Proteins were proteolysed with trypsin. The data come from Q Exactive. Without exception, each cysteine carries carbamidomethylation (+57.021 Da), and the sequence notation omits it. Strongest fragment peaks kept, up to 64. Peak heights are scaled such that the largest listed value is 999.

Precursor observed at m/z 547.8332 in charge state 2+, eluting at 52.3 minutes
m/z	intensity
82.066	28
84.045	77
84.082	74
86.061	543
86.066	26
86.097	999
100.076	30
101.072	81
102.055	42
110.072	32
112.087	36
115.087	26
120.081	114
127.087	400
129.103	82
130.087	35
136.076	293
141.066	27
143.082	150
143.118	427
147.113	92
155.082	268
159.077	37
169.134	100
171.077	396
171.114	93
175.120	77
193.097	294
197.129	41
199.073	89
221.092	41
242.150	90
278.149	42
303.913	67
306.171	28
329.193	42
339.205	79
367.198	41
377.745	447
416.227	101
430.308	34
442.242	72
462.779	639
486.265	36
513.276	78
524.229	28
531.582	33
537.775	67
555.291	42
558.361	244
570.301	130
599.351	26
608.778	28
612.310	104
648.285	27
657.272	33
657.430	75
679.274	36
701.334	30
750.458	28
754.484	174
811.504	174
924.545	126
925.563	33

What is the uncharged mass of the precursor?
By the relation M = (m/z − 1.00728) × 2, M is 1093.652 Da.

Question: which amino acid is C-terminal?
K = lysine.

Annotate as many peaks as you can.
147.113,y(1) +K
558.361,y(6)
657.430,y(7) +V
754.484,y(8) +P
377.745,y(8) 2+
811.504,y(9) +G
924.545,y(10) +P[Oxidation]
462.779,y(10) 2+
171.114,b(2) +GL
129.103,y(1)-H2O
130.087,y(1)-NH3
143.118,a(2)
127.087,int(GP-CO)
143.082,int(P[Oxidation]G-CO)
155.082,int(GP)
169.134,int(PV-CO)
171.077,int(P[Oxidation]G)
197.129,int(PV)
242.150,int(GAL)
367.198,int(P[Oxidation]GPV)
84.082,Imm-K-NH3
86.097,Imm-L/I

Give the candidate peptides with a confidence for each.
GLP[Oxidation]GPVGALGLK
How sure: 90%

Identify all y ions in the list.
y1, y6, y7, y8, y9 and y10.

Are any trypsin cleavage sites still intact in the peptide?
There are none.